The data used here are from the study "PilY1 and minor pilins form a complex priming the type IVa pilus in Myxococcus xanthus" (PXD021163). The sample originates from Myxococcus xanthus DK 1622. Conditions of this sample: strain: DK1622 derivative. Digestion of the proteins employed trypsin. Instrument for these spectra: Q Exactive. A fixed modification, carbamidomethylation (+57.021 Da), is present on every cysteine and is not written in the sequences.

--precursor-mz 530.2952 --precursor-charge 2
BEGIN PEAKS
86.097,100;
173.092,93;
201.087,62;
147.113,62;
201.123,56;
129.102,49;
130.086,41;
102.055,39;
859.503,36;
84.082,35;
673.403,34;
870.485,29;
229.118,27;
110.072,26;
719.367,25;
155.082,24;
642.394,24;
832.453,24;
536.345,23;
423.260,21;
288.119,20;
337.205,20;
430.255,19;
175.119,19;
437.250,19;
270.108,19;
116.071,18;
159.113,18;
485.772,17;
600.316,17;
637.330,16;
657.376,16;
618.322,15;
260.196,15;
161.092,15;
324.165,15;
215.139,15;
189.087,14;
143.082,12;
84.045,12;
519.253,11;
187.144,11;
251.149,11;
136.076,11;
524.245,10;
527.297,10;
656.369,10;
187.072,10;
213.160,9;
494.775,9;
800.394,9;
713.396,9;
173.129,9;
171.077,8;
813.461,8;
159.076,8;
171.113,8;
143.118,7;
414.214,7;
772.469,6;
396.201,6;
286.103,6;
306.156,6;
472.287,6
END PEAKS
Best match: AESVHLYLK (confident)
Modified residues: none
Calculated monoisotopic mass: 1058.5760 Da
Mass error: -0.2 ppm
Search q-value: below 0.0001
From protein: Protein ImpD (MXAN_4809, Q1D303)
Order not shown by the fragments: none
Ion assignments:
86.097 immonium L/I
173.092 a2
201.087 b2
147.113 y1
129.102 y1-H2O
130.086 y1-NH3
102.055 immonium E
859.503 y7
84.082 immonium K-NH3
673.403 y5
110.072 immonium H
536.345 y4
423.260 y3
288.119 b3
337.205 y5²⁺
430.255 y7²⁺
437.250 internal SVHL
270.108 b3-H2O
485.772 y8-H2O²⁺
637.330 b6
260.196 y2
324.165 internal SVH
84.045 immonium E-H2O
251.149 internal HL
136.076 immonium Y
524.245 b5
527.297 internal HLYL
494.775 y8²⁺
800.394 b7
414.214 internal HLY
772.469 y6
306.156 internal SVH-H2O